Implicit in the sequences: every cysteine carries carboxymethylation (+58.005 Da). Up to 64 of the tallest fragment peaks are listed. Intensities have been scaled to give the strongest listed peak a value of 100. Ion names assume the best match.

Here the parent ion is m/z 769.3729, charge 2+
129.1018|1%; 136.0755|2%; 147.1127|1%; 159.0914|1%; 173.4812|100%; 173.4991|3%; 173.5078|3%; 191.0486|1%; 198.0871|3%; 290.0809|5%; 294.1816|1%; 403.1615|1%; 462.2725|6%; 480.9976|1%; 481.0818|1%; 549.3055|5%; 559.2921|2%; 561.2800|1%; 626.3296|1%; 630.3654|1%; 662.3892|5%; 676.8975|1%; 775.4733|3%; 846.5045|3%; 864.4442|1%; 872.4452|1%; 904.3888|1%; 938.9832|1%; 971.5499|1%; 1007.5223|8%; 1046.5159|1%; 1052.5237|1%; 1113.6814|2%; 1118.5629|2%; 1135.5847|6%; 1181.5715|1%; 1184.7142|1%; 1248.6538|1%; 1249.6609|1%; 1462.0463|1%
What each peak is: 147.11 y1, 294.18 y2, 462.27 y4, 549.31 y5, 662.39 y6, 775.47 y7, 846.50 y8, 1007.52 y9, 1135.58 y10, 1248.65 y11, 290.08 b3, 403.16 b4, 129.10 y1-H2O, 1118.56 y10-NH3, 559.29 y10-H2O^2+, 191.05 a2, 1249.66 y11 isotope
Match: GCALQCAILSPAFK
Estimated confidence: confident, 99%
Other possibilities: none in contention
PTMs: only the fixed ones
Cleavages seen: 10 of 13
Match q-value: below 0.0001
Residues whose order the peaks leave open: G1-A3, P11-A12

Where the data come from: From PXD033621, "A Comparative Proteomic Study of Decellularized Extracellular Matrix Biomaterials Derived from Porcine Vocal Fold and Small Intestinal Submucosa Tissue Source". Sample source (organism): Sus scrofa. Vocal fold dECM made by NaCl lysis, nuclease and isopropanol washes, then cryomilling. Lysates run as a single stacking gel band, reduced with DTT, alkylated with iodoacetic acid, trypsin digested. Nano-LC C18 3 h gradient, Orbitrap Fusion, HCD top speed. Sample details: material: vocal fold; treatment: native (not decellularized). Protease used: trypsin. For these measurements the instrument was Orbitrap Fusion.